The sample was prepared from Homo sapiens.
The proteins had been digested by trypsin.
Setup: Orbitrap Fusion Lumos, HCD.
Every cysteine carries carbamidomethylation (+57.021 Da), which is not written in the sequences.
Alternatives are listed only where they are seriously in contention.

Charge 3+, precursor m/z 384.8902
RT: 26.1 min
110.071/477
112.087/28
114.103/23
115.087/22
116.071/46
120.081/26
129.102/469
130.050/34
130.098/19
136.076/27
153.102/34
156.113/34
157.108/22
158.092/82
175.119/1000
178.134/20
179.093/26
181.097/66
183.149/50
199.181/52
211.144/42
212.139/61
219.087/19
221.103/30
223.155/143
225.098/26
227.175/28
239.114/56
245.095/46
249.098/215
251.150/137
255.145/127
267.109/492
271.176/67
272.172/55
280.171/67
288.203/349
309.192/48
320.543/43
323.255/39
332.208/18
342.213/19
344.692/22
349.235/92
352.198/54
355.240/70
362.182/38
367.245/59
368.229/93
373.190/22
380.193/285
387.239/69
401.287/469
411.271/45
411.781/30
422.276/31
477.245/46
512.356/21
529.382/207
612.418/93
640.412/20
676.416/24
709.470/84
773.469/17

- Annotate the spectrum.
  175.12 y1
288.20 y2
401.29 y3
529.38 y4
676.42 y5
773.47 y6
387.24 y6^2
130.05 b1
267.11 b2
380.19 b3
477.25 b4
157.11 y1-H2O
158.09 y1-NH3
271.18 y2-NH3
512.36 y4-NH3
612.42 y5-CH4SO
709.47 y6-CH4SO
355.24 y6-CH4SO^2
249.10 b2-H2O
362.18 b3-H2O
239.11 a2
352.20 a3
183.15 internal LP-CO
199.18 internal LL-CO
211.14 internal LP
223.16 internal HL-CO
227.18 internal LL
245.10 internal PM[Oxidation]
251.15 internal HL
373.19 internal PM[Oxidation]K
110.07 imm(H)
112.09 imm(R-NH3)

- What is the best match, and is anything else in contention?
  [Acetyl]-SHLPM[Oxidation]KLLR, probability 99%

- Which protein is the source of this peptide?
  ATP-dependent RNA helicase DDX18 (DDX18, Q9NVP1), residues 2 to 10.

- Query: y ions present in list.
  y1, y2, y3, y4, y5 and y6.

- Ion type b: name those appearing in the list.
  b1, b2, b3 and b4.